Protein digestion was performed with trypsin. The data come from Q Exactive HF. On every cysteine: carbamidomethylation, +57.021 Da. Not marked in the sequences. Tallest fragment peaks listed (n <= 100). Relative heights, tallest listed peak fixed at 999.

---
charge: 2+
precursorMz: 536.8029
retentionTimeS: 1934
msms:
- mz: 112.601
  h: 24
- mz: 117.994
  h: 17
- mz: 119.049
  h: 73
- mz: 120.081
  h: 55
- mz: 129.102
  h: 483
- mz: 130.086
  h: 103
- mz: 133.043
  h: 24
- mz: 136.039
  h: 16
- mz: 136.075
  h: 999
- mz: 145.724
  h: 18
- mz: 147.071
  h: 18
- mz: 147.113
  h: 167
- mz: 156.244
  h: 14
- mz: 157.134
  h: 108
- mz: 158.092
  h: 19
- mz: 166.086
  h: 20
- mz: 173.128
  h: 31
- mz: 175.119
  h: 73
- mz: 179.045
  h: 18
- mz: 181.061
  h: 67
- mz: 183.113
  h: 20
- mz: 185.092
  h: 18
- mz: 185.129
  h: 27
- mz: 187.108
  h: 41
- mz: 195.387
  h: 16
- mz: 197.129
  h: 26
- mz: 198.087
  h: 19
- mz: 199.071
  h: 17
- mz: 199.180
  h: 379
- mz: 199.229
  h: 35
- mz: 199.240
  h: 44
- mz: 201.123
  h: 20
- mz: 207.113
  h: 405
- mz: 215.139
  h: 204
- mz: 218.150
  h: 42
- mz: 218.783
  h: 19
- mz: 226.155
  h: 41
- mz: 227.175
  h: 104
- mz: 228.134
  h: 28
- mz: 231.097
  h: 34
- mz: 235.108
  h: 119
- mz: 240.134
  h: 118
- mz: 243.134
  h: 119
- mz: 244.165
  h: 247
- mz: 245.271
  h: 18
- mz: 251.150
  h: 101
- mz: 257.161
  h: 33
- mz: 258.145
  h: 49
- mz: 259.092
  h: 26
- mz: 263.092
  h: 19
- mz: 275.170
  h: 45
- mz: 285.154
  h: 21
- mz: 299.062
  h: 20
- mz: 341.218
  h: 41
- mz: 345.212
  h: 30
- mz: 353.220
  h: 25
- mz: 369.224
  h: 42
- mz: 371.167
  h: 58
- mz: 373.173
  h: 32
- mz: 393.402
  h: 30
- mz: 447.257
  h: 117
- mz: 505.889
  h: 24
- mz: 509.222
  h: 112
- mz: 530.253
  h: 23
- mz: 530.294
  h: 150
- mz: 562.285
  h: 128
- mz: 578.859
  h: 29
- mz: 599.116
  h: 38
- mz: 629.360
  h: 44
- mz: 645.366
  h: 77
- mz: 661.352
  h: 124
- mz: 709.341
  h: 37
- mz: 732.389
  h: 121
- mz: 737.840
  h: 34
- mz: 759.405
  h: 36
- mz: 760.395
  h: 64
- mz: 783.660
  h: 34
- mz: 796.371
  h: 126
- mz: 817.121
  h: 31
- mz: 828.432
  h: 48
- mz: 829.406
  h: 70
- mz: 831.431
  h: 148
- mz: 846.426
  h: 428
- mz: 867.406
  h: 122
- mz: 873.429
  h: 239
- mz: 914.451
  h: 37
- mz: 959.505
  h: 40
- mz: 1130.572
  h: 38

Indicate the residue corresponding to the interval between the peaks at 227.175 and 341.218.
The residue mass of asparagine (N) is 114.043, which matches the gap of 114.043.

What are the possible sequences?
{"LLNAVDTAQK": "very high"}

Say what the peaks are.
{"147.113": "y1", "275.170": "y2", "447.257": "y4", "562.285": "y5", "661.352": "y6", "732.389": "y7", "846.426": "y8", "959.505": "y9", "227.175": "b2", "341.218": "b3", "129.102": "y1-H2O", "130.086": "y1-NH3", "257.161": "y2-H2O", "258.145": "y2-NH3", "829.406": "y8-NH3", "199.180": "a2", "285.154": "int(NAV)"}
Probably co-isolated: YALEEKDEVANTPK (3+, m/z 536.27): b2 235.108, y2 244.165, y3 345.212, y5 530.294, y6 629.360, y8 873.429, y10 1130.572